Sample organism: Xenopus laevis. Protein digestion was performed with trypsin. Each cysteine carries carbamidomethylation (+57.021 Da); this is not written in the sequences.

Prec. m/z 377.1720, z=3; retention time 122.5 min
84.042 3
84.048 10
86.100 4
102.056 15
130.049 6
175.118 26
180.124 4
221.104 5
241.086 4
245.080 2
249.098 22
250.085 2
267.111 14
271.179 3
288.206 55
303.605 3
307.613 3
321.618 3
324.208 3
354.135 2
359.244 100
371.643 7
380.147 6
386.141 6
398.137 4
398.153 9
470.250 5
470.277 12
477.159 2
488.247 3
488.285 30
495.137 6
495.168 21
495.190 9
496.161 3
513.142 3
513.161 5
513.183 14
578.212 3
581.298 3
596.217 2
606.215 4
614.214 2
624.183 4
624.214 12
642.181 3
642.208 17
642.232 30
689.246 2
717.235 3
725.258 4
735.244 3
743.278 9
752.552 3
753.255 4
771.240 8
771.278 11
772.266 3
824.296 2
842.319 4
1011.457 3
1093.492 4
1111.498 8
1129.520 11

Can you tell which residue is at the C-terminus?
R (arginine).

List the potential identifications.
EHMDEEALR (almost certain, 99%)

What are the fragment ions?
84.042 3 ?
84.048 10 immonium E-H2O
86.100 4 immonium L/I
102.056 15 a1
130.049 6 ?
175.118 26 y1
180.124 4 y3^2
221.104 5 ?
241.086 4 ?
245.080 2 internal DE
249.098 22 b2-H2O
250.085 2 ?
267.111 14 b2
271.179 3 y2-NH3
288.206 55 y2
303.605 3 ?
307.613 3 ?
321.618 3 b5^2
324.208 3 ?
354.135 2 ?
359.244 100 y3
371.643 7 ?
380.147 6 b3-H2O
386.141 6 b6^2
398.137 4 ?
398.153 9 b3
470.250 5 ?
470.277 12 y4-H2O
477.159 2 ?
488.247 3 ?
488.285 30 y4
495.137 6 ?
495.168 21 b4-H2O
495.190 9 ?
496.161 3 ?
513.142 3 ?
513.161 5 ?
513.183 14 b4
578.212 3 ?
581.298 3 ?
596.217 2 ?
606.215 4 ?
614.214 2 ?
624.183 4 ?
624.214 12 b5-H2O
642.181 3 ?
642.208 17 b5
642.232 30 ?
689.246 2 ?
717.235 3 ?
725.258 4 ?
735.244 3 ?
743.278 9 a6
752.552 3 ?
753.255 4 b6-H2O
771.240 8 ?
771.278 11 b6
772.266 3 ?
824.296 2 b7-H2O
842.319 4 b7
1011.457 3 ?
1093.492 4 ?
1111.498 8 ?
1129.520 11 p

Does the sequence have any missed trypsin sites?
Count: 0.

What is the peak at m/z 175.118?
Ion: y1. m/z: 175.118. Corresponds to the last residue (R), charge 1+.